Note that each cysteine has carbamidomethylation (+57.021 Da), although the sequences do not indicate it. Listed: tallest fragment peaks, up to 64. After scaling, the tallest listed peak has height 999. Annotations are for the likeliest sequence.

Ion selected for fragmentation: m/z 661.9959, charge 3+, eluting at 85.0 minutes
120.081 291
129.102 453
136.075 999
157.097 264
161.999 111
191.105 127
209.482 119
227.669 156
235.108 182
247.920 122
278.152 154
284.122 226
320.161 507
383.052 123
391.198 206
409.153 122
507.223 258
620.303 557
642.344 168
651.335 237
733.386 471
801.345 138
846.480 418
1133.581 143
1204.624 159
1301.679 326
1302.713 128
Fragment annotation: 278.152 = y2, 507.223 = y4, 620.303 = y5, 733.386 = y6, 846.480 = y7, 1133.581 = y10, 1204.624 = y11, 1301.679 = y12, 651.335 = y12^2, 157.097 = b1, 320.161 = b2, 391.198 = b3, 642.344 = y12-18^2, 129.102 = a1, 235.108 = YA internal, 284.122 = PAD internal, 136.075 = immonium Y
Candidate sequences:
1. (carb)-LYAYEPADTALLLDNMK (85%)
Mods: carbamylation on the N-terminus | Molecular formula: C89H138N20O29S | Protein's organism: Homo sapiens | Measured neutral mass: 1982.966 Da | Order not shown by the fragments: Y4-E5, D8-A10, D14-N15, M16-K17

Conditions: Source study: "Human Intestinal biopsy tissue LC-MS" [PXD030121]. This sample is of Homo sapiens origin. The sample: material: colon biopsy tissue; clinical group: severe ulcerative colitis; treatment: none (no infliximab history). The sample was digested using trypsin. Instrument used: Orbitrap Exploris 480. Fragmentation used: HCD.